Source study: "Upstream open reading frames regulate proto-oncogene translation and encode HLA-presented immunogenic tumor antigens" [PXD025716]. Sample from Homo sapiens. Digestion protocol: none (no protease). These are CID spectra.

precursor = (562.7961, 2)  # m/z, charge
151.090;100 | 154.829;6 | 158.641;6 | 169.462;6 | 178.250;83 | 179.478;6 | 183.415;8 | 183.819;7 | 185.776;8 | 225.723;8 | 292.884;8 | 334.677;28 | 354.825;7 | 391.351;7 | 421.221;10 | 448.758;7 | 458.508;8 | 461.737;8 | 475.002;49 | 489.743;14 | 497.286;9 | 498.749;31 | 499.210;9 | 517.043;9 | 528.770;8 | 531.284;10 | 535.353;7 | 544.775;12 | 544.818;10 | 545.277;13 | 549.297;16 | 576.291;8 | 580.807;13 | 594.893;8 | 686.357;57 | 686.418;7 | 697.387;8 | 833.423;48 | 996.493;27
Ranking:
#1 KYFHTSVSR | firm
Modified residues: none
Chemical formula: C51H77N15O14
Cleavages seen: 4 of 8
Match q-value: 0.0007
From protein: HLA class I histocompatibility antigen, alpha chain E (HLA-E, P13747)
Taxon: Homo sapiens
Order not fixed by the main ion series: T5-R9
Peak annotations: 549.297 = y5, 686.357 = y6 +H, 833.423 = y7 +F, 996.493 = y8 +Y, 498.749 = y8++, 576.291 = b4, 531.284 = y5-H2O, 334.677 = y6-H2O++, 489.743 = y8-H2O++, 421.221 = b3-H2O